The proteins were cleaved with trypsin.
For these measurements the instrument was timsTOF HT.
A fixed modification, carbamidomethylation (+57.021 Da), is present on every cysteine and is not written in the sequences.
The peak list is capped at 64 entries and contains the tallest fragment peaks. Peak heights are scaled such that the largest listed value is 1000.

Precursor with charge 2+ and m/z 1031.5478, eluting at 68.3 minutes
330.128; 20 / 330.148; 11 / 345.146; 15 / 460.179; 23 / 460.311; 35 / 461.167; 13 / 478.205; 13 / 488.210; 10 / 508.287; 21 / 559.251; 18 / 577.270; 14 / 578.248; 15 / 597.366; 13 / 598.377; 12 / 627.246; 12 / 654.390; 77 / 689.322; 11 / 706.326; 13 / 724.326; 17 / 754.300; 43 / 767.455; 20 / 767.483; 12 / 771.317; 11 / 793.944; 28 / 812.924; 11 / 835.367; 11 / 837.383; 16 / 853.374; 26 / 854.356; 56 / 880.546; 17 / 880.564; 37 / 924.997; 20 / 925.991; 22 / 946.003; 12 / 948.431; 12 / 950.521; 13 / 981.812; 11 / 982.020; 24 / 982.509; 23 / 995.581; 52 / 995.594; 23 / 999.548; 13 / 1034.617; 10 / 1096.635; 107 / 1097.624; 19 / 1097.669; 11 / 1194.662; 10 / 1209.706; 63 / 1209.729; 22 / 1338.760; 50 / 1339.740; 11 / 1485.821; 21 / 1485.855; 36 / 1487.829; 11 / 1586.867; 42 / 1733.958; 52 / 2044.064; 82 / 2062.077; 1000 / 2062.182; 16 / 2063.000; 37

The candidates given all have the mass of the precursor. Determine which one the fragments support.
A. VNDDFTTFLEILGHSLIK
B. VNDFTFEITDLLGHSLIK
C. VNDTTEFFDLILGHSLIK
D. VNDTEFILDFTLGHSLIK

Answer: B, VNDFTFEITDLLGHSLIK. Matched b and y ions by option: 8 for A, 18 for B, 8 for C and 7 for D.

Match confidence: almost certain
Fragment assignments: 460.311 is y4, 559.251 is b5-H2O, 577.270 is b5, 597.366 is y5, 654.390 is y6, 706.326 is b6-H2O, 724.326 is b6, 767.483 is y7, 793.944 is y14^2+, 835.367 is b7-H2O, 853.374 is b7, 880.564 is y8, 924.997 is y16^2+, 948.431 is b8-H2O, 982.020 is y17^2+, 995.594 is y9, 1096.635 is y10, 1209.729 is y11, 1338.760 is y12, 1485.821 is y13, 1586.867 is y14, 1733.958 is y15, 2062.077 is precursor